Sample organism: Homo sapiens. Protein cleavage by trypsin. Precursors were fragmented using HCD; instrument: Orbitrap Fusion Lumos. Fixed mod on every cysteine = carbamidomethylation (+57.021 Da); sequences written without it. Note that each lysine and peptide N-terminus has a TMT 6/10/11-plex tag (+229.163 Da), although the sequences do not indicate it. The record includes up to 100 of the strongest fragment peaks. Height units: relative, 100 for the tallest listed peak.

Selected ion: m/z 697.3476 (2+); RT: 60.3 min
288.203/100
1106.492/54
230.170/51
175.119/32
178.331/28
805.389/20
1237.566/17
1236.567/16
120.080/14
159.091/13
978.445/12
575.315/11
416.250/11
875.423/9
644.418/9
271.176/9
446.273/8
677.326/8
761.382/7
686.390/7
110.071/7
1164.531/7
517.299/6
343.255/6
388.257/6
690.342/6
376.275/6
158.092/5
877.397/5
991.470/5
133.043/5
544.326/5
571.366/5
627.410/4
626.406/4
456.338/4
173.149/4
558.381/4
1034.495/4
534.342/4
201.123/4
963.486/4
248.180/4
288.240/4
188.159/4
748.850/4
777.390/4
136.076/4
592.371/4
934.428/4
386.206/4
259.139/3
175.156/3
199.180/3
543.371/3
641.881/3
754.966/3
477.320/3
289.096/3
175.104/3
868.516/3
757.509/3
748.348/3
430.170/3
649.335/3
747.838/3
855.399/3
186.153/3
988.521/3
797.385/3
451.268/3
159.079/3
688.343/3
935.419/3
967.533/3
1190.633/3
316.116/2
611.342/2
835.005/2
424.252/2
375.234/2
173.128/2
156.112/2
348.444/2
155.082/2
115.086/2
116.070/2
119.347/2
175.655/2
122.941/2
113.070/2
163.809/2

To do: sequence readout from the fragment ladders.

Charge 2+ and m/z 697.3476 put the neutral mass of the precursor at 1392.681 Da.

y ladder as read from the C-terminus, with water plus a proton (19.018) as the base:
y1 175.119: +156.101 = R
y2 288.203: +113.084 = L/I
y(n) 877.397: +589.194 = unidentified residues
y(n) 978.445: +101.048 = T
From the end of the y ladder to the whole peptide (MH+): 415.24 = W with the terminal +229.16

b series from the N-terminal end, starting value H+ (1.007):
b1 416.250: +415.243 = W with the terminal +229.16
b2 517.299: +101.049 = T
b3 677.326: +160.027 = C(+57.02)
b4 805.389: +128.063 = Q
b5 991.470: +186.081 = W
b6 1106.492: +115.022 = D
From: last b ion; to: whole peptide (MH+ - H2O); difference: 269.19 = a gap consistent with L/I + R

matched_peptide = WTCQWDLR; calculated_mass = 1392.681 Da. Telling L from I takes more than these masses.

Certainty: firm, 99%
Peak identities: 133.04 [imm. C(cam)], 158.09 [y1-NH3], 159.09 [imm. W], 175.12 [y1], 230.17 [whole tag], 271.18 [y2-NH3], 288.20 [y2], 289.10 [CQ internal], 386.21 [y3-NH3], 388.26 [a1], 416.25 [b1], 430.17 [QWD internal], 517.30 [b2], 649.34 [a3], 677.33 [b3], 688.34 [precursor-H2O++], 777.39 [a4], 805.39 [b4], 877.40 [y6], 978.45 [y7], 991.47 [b5], 1106.49 [b6]